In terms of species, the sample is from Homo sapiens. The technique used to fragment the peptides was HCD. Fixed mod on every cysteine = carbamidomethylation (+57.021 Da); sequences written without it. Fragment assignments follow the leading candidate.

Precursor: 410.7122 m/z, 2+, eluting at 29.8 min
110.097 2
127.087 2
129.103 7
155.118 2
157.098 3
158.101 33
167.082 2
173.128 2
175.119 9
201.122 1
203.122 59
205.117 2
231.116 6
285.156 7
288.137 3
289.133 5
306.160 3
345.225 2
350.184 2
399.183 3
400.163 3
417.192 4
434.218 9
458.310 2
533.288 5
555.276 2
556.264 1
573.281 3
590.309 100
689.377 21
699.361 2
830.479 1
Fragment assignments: {"y1 +R": 175.119, "y2 +M": 306.160, "y3 +Q": 434.218, "y4 +V": 533.288, "y5 +G": 590.309, "y6 +V": 689.377, "b2 +MV": 231.116, "b3 +G": 288.137, "y2-NH3": 289.133, "y3-NH3": 417.192, "y5-NH3": 573.281, "a2": 203.122, "int. VG-CO": 129.103, "int. VG": 157.098, "int. GVQ": 285.156}
Proposed peptides:
#1 MVGVQMR (0.99)
Modified residues: none; Molecular formula: C33H61N11O9S2; Share of listed intensity explained: 79%; From protein: DENN domain-containing protein 2D (DENND2D, Q9H6A0); Neutral mass: 819.410 Da